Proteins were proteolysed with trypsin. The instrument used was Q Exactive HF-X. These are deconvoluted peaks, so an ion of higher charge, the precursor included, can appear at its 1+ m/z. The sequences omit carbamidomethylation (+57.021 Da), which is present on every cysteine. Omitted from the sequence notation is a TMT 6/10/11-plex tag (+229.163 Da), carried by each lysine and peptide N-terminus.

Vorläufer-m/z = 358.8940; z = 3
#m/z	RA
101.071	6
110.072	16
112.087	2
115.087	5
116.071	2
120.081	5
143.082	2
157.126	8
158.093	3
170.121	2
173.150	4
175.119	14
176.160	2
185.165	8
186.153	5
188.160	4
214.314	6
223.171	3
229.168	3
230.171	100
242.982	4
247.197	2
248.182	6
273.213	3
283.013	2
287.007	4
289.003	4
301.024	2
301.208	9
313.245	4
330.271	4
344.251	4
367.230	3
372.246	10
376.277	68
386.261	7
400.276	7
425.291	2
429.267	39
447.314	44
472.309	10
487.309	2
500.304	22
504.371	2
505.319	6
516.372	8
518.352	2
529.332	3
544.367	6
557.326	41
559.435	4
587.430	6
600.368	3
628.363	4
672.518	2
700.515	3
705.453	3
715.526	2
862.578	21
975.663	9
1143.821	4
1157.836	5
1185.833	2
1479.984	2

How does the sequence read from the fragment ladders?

The precursor is at m/z 358.8940, its charge is 3+, and its neutral mass is 1073.660 Da.

y ladder from the C-terminus, baseline water + proton = 19.018:
y1 376.277: +357.259 = K(+229.16)
y2 447.314: +71.037 = A
y3 518.352: +71.038 = A
From the final y ion to the full peptide (MH+): 556.32 = an unread stretch

Stepping through the b ions from the N-terminus, beginning from a proton (1.007):
b1 301.208: +300.201 = A with the terminal +229.16
b2 372.246: +71.038 = A
b3 429.267: +57.021 = G
b4 500.304: +71.037 = A
b5 557.326: +57.022 = G
b6 628.363: +71.037 = A
Gap between the last b ion and the whole peptide (MH+, less water): 428.29 = possibly A + K(+229.16) (order not shown)

Record: peptide AAGAGAAK, matched; mass 1073.660 Da, calculated.

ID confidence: very strong, 99%
Annotation:
mz,ion
115.087,int(AA-CO)
143.082,int(AA)
230.171,tag ion
273.213,a(1)
301.208,b(1)
344.251,a(2)
372.246,b(2)
376.277,y(1)
429.267,b(3)
447.314,y(2)
472.309,a(4)
500.304,b(4)
518.352,y(3)
529.332,a(5)
557.326,b(5)
600.368,a(6)
628.363,b(6)